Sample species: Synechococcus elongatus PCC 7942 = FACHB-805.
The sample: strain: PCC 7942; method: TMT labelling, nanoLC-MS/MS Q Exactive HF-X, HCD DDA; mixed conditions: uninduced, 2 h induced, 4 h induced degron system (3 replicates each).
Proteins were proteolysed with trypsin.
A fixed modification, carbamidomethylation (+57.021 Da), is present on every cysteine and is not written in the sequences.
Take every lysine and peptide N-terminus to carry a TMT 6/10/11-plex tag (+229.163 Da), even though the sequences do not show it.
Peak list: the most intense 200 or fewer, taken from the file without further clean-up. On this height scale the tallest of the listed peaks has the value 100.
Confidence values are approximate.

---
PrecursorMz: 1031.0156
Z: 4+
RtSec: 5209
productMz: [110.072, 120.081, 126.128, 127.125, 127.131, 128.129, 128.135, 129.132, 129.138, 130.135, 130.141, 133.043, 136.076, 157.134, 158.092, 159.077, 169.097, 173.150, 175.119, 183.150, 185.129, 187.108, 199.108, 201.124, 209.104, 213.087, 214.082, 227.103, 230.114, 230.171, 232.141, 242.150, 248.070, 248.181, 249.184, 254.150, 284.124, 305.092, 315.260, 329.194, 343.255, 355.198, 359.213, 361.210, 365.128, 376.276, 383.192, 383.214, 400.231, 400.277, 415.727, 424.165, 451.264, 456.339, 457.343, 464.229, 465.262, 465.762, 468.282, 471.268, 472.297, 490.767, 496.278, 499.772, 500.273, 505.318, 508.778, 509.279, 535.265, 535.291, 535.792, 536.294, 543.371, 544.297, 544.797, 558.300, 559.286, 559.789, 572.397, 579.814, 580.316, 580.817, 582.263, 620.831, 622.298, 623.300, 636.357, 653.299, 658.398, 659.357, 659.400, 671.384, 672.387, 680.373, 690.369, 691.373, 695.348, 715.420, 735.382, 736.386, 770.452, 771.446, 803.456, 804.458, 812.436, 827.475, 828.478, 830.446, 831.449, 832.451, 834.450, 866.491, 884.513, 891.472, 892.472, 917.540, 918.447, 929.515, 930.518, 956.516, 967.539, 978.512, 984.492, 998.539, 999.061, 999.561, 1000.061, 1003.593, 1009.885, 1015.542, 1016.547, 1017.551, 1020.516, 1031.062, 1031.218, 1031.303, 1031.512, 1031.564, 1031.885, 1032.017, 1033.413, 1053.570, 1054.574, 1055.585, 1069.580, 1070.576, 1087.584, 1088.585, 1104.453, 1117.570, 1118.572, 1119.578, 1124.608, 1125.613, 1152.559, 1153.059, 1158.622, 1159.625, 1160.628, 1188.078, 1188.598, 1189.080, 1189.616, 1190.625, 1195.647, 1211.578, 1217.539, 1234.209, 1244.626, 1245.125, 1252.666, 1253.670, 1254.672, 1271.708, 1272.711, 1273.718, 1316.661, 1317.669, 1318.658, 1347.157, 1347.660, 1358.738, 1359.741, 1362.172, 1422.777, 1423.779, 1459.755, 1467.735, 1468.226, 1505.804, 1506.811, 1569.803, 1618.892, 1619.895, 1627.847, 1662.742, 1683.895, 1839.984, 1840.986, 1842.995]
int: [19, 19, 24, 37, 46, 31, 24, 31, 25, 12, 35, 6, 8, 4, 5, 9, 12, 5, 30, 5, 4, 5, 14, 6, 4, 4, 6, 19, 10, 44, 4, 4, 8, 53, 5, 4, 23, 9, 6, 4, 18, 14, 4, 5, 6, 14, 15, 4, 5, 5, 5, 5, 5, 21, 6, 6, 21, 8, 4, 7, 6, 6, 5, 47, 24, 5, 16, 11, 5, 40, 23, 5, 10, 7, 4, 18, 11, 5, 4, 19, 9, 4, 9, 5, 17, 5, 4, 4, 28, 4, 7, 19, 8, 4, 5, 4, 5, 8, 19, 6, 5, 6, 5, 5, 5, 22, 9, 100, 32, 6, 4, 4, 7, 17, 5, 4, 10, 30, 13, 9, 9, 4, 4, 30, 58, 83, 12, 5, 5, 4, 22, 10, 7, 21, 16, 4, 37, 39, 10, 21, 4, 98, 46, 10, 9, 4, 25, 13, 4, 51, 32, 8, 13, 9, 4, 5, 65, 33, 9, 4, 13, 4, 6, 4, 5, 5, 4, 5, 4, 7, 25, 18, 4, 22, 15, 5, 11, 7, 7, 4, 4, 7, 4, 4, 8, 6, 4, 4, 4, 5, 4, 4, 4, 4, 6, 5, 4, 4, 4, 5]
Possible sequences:
1) LISDGDVSAAISCGFAGTNTHALM(+15.99)GIGAAPEGVISAAAM(+15.99)R	99%
Modifications: oxidation on M24 and oxidation on M39 | Calculated mass: 4120.0230 Da | Intensity explained: 61% | Cleavages seen: 26 of 39 | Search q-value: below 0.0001 | Species: Synechococcus elongatus | Precursor neutral mass: 4120.033 Da | Stretches of unproven order: C13-H21, M24-I26, G27-A28, A37-M39
Ions assigned: 110.07 H immonium; 120.08 F immonium; 126.13 reporter; 127.13 reporter; 127.13 reporter; 128.13 reporter; 128.14 reporter; 129.13 reporter; 129.14 reporter; 130.14 reporter; 130.14 reporter; 133.04 C(cam) immonium; 158.09 y1-NH3; 175.12 y1; 230.11 int. SAA; 230.17 whole tag; 242.15 int. IGA; 284.12 int. PEG; 305.09 int. SCG; 315.26 a1; 329.19 y3-CH4SO; 343.26 b1; 365.13 int. CGF; 383.19 int. PEGV; 400.23 y4-CH4SO; 456.34 b2; 457.34 b2 isotope; 464.23 y4; 471.27 y5-CH4SO; 496.28 int. PEGVI; 535.27 y5; 543.37 b3; 558.30 y6-CH4SO; 559.29 y11++; 559.79 y11++ isotope; 622.30 y6; 623.30 y6 isotope; 658.40 b4; 659.40 b4 isotope; 671.38 y7-CH4SO; 672.39 y7-CH4SO isotope; 715.42 b5; 735.38 y7; 736.39 y7 isotope; 770.45 y8-CH4SO; 812.44 b6-H2O; 827.48 y9-CH4SO; 828.48 y9-CH4SO isotope; 830.45 b6; 831.45 b6 isotope; 832.45 b6 2nd isotope; 834.45 y8; 891.47 y9; 892.47 y9 isotope; 929.52 b7; 930.52 b7 isotope; 956.52 y10-CH4SO; 998.54 b8-H2O; 1016.55 b8; 1017.55 b8 isotope; 1020.52 y10; 1053.57 y11-CH4SO; 1054.57 y11-CH4SO isotope; 1055.59 y11-CH4SO 2nd isotope; 1069.58 b9-H2O; 1070.58 b9-H2O isotope; 1087.58 b9; 1088.59 b9 isotope; 1117.57 y11; 1118.57 y11 isotope; 1119.58 y11 2nd isotope; 1124.61 y12-CH4SO; 1125.61 y12-CH4SO isotope; 1152.56 b21++; 1153.06 b21++ isotope; 1158.62 b10; 1159.63 b10 isotope; 1160.63 b10 2nd isotope; 1188.08 b22++; 1188.60 y12; 1195.65 y13-CH4SO; 1244.63 b23++; 1245.13 b23++ isotope; 1252.67 y14-CH4SO; 1253.67 y14-CH4SO isotope; 1254.67 y14-CH4SO 2nd isotope; 1271.71 b11; 1272.71 b11 isotope; 1273.72 b11 2nd isotope; 1316.66 y14; 1317.67 y14 isotope; 1358.74 b12; 1359.74 b12 isotope; 1422.78 y16-CH4SO; 1423.78 y16-CH4SO isotope; 1569.80 y17-CH4SO